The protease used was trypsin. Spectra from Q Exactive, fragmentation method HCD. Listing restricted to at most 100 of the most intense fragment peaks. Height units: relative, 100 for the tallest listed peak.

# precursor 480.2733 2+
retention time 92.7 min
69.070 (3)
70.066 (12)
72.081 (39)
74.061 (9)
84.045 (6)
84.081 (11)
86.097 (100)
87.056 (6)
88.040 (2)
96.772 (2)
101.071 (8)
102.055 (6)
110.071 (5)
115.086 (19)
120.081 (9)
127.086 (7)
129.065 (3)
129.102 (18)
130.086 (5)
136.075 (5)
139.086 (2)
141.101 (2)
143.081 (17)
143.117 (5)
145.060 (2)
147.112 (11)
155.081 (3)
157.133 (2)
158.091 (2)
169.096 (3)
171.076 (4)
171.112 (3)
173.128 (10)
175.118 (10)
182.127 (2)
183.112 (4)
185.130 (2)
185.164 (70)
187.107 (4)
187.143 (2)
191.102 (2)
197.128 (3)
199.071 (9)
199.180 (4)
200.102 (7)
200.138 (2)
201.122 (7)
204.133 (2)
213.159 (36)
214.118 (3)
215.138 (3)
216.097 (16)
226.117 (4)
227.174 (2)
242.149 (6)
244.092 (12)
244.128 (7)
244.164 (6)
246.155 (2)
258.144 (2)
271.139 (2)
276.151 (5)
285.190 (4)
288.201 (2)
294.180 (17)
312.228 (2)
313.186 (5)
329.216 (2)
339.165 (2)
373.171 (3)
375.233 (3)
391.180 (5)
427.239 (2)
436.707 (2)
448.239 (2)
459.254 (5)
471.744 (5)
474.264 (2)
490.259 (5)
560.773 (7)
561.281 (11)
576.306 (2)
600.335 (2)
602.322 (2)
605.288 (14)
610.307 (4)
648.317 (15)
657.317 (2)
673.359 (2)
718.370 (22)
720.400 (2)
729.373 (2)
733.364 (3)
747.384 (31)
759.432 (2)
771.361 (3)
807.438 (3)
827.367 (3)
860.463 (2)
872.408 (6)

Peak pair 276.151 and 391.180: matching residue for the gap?
For a gap of 115.029, the match is aspartate (D), with residue mass 115.027.

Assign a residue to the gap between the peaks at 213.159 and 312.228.
Gap 99.069: valine (V), residue mass 99.068.

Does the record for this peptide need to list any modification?
No, there is none to report.

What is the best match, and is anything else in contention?
1. VIVSGIDKE [99%]

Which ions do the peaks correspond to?
Imm-V 72.081, Imm-E-H2O 84.045, Imm-K-NH3 84.081, Imm-L/I 86.097, Imm-D 88.040, Imm-E 102.055, internal GI-CO 143.117, internal SG 145.060, internal VS-H2O 169.096, internal GI 171.112, a2 185.164, internal VS 187.107, b2 213.159, internal DK 244.128, y2-H2O 258.144, y2 276.151, b3 312.228, y3-H2O 373.171, y3 391.180, y5 561.281, y6 648.317, y7-H2O 729.373, y7 747.384, y8 860.463